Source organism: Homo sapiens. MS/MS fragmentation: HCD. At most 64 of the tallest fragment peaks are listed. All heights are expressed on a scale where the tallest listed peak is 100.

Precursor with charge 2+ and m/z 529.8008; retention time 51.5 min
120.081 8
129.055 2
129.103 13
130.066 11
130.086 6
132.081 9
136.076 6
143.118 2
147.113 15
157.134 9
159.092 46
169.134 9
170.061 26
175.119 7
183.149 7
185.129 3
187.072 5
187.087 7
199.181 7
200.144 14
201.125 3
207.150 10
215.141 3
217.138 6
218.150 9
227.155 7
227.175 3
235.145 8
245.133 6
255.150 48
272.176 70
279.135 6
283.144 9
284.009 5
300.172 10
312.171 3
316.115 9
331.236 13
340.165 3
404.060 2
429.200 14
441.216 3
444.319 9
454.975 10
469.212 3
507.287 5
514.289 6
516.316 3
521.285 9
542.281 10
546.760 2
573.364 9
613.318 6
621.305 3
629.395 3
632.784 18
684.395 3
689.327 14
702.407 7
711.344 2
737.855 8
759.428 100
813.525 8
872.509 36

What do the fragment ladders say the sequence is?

The precursor, m/z 529.8008 with charge state 2+, has neutral mass 1057.587 Da.

For the y series, read from the C-terminus and start from water plus a proton (19.018):
y1 147.113: +128.095 = K
y2 218.150: +71.037 = A
y3 331.236: +113.086 = L/I
y4 444.319: +113.083 = L/I
y5 573.364: +129.045 = E
y6 702.407: +129.043 = E
y7 759.428: +57.021 = G
y8 872.509: +113.081 = L/I
Subtracting the last y ion from MH+: 186.09 = W

The matching sequence is WLGEELLAK, which has a calculated mass of 1057.581 Da. These steps cannot tell L from I.

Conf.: 99%
Peak assignments:
y1-H2O: 129.10
y1-NH3: 130.09
y1: 147.11
internal LA-CO: 157.13
imm. W: 159.09
internal LA: 185.13
internal GE: 187.07
internal LL-CO: 199.18
y2-NH3: 201.13
y2: 218.15
internal LL: 227.18
a2: 272.18
b2: 300.17
internal GEE: 316.12
y3: 331.24
internal LGEE: 429.20
y4: 444.32
prec-NH3++: 521.29
y5: 573.36
y6-H2O: 684.40
y6: 702.41
y7: 759.43
y8: 872.51